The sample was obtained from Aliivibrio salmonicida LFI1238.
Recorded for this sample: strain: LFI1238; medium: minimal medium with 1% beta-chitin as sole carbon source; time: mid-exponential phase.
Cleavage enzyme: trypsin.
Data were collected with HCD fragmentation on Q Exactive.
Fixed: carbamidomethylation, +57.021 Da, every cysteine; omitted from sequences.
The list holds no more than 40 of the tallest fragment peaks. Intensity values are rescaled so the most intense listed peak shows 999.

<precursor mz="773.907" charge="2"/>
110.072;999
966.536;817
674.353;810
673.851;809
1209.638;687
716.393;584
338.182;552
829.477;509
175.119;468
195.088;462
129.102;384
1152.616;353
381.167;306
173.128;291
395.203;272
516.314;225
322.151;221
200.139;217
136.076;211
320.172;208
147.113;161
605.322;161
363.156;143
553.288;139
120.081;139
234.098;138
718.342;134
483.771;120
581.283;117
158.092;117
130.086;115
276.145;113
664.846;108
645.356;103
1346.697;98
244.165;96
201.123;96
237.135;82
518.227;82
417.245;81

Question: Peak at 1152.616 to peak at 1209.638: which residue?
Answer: The distance between the peaks is 57.022, which fits the residue mass of glycine (G), 57.021.

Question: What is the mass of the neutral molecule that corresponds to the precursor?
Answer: Take the m/z, subtract 1.00728, multiply what remains by 2, and you get 1545.799 Da.

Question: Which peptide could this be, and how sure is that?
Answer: TVHGWHIAEVLER
Certainty: high, 99%

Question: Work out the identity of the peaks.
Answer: 110.072 (Imm-H), 966.536 (y8), 674.353 (y11^2 isotope), 673.851 (y11^2), 1209.638 (y10), 716.393 (y6), 338.182 (b3), 829.477 (y7), 175.119 (y1), 195.088 (int(HG)), 1152.616 (y9), 381.167 (int(HGW)), 173.128 (a2), 395.203 (b4), 516.314 (y4), 320.172 (b3-H2O), 605.322 (y10^2), 553.288 (a5), 718.342 (b6), 483.771 (y8^2), 581.283 (b5), 158.092 (y1-NH3), 664.846 (y11-H2O^2), 645.356 (y5), 1346.697 (y11), 201.123 (b2), 237.135 (int(VH)), 518.227 (int(HGWH)), 417.245 (y3)

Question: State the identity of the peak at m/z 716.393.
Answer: What appears at m/z 716.393 is y6, namely the last 6 residues (AEVLER), charge 1+.

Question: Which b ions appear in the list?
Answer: b2, b3, b4, b5 and b6.

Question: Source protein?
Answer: Chaperone SurA (surA, B6EL50), residues 371 to 383.